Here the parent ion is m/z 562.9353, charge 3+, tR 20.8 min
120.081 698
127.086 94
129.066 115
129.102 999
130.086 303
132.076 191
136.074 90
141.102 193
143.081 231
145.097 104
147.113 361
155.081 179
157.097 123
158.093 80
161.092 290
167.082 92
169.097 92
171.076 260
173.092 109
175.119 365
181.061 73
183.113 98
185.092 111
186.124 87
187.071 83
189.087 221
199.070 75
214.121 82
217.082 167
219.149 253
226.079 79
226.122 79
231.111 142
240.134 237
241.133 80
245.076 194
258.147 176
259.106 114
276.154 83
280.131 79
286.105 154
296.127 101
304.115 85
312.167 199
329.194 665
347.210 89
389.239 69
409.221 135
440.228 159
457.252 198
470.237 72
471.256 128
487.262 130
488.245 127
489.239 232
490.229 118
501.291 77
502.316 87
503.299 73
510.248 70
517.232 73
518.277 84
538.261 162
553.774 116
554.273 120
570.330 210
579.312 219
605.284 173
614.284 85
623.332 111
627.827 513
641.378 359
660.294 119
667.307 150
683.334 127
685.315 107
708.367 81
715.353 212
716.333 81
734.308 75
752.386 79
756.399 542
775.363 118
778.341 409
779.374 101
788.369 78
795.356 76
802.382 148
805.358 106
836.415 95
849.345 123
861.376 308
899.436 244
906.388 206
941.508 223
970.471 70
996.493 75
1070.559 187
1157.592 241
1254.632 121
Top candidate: STDEPSEK[+57.0215]DALQPGR (0.90)
Theoretical neutral mass: 1685.7857 Da
Precursor error: -0.9 ppm
Share of listed intensity explained: 32%
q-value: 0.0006
Source protein: Fructose-1,6-bisphosphatase 1 (Fbp1, Q9QXD6)
Protein positions: 144-158
Neutral mass: 1685.784 Da
Order not shown by the fragments: S1-T2, P13-G14
Matched peaks:
158.093  y1-NH3
161.092  a2
171.076  b2-H2O
175.119  y1
189.087  b2
286.105  b3-H2O
304.115  b3
312.167  y3-NH3
329.194  y3
440.228  y4-NH3
457.252  y4
471.256  y8^2
570.330  y5
627.827  y11^2
641.378  y6
683.334  y12-H2O^2
685.315  internal-PSEK[+57.0215]DA
756.399  y7
941.508  y8
1070.559  y9
1157.592  y10
1254.632  y11

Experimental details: Sampled organism(s): Mus musculus. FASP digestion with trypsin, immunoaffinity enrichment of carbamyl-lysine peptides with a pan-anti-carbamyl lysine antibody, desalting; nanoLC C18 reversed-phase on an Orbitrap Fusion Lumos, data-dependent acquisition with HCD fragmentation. Sample details: material: liver; extract: carbamyl-lysine peptide immunoenrichment. The enzyme used for digestion was trypsin. Fragmentation by HCD; spectra measured on Orbitrap Fusion Lumos.